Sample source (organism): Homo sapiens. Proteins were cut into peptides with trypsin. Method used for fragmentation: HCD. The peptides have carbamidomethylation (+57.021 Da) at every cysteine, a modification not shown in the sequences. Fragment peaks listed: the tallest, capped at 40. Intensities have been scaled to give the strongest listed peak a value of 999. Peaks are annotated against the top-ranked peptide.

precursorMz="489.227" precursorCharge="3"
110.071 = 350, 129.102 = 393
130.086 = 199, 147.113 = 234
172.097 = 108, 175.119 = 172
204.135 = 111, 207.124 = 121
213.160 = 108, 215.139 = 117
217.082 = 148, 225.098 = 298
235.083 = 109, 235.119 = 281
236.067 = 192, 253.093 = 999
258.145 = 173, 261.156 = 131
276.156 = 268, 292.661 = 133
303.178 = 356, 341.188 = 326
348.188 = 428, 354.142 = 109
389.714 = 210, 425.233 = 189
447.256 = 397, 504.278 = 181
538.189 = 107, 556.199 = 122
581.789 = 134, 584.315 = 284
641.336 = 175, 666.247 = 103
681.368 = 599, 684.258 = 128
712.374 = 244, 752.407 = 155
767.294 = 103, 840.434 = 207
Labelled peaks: 147.113 (y1 +K); 204.135 (y2 +G); 261.156 (y3 +G); 348.188 (y4 +S); 447.256 (y5 +V); 584.315 (y6 +H); 292.661 (y6²⁺); 681.368 (y7 +P); 341.188 (y7²⁺); 253.093 (b2 +N[Deamidated]H); 354.142 (b3 +T); 556.199 (b5 +DS); 684.258 (b7 +AG); 129.102 (y1-H2O); 130.086 (y1-NH3); 236.067 (b2-NH3); 538.189 (b5-H2O); 666.247 (b7-H2O); 767.294 (b8-H2O); 225.098 (a2); 207.124 (int(PH-CO)); 217.082 (int(TD)); 235.119 (int(PH)); 110.071 (imm. H)
Ranked matches:
1. N[Deamidated]HTDSAGTPHVSGGK, very high, 99%
Molecular formula: C59H92N20O24
Bonds covered: 11 of 14
Protein's organism: Homo sapiens
Residues the ladder does not order: N1-H2, D4-S5, A6-G7